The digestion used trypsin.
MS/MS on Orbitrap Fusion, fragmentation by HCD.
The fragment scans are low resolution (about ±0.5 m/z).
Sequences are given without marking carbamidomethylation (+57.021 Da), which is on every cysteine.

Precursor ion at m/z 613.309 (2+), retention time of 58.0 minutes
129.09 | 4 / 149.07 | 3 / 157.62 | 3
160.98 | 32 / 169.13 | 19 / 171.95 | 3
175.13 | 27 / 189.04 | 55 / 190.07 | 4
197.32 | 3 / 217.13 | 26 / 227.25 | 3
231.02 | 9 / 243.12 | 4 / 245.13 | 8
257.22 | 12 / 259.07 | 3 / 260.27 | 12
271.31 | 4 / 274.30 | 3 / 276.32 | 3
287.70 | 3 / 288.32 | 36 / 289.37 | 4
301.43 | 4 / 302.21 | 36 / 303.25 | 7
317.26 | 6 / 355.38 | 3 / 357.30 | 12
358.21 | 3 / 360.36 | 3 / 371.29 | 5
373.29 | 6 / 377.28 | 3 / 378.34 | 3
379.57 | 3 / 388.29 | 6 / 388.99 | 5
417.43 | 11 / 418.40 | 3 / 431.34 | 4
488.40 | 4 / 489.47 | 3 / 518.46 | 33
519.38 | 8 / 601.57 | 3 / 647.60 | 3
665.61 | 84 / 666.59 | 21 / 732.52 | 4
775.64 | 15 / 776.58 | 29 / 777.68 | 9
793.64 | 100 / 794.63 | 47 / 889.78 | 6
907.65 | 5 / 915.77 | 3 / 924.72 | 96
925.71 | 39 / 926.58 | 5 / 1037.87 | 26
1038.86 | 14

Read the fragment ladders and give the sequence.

Precursor: m/z 613.309; charge: 2+; neutral mass: 1224.603 Da.

The y ladder begins at 19.018 (water plus a proton) and is read from the C-terminus:
y1 175.13: +156.11 = R
y2 288.32: +113.19 = L/I
y3 417.43: +129.11 = E
y4 518.46: +101.03 = T
y5 665.61: +147.15 = F
y6 793.64: +128.03 = K/Q
y7 924.72: +131.08 = M
y8 1037.87: +113.15 = L/I
The gap from the last y ion to the whole peptide (MH+) is 187.74, which corresponds to a gap consistent with G + M, or S + T

b ladder, starting at 1.007 for a proton, read from the N-terminus:
b2 189.04: +188.03 = a gap consistent with G + M, or S + T
b3 302.21: +113.17 = L/I

Reading, N- to C-terminus: {188.03}LM(K/Q)FTELR (unresolved stretches are given as masses). Mass does not tell L from I, so L stands for either.

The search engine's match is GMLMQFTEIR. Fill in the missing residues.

Gap 188.03 -> GM (188.062)
Calculated mass 1224.600 Da; observed 1224.603 Da.

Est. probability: 99%
Assignments: 175.13 y1, 189.04 b2, 271.31 y2-NH3, 274.30 a3, 288.32 y2, 302.21 b3, 417.43 y3, 418.40 y3 13C, 518.46 y4, 519.38 y4 13C, 647.60 y5-H2O, 665.61 y5, 666.59 y5 13C, 775.64 y6-H2O, 776.58 y6-NH3, 777.68 y6-NH3 13C, 793.64 y6, 794.63 y6 13C, 907.65 y7-NH3, 924.72 y7, 925.71 y7 13C, 1037.87 y8, 1038.86 y8 13C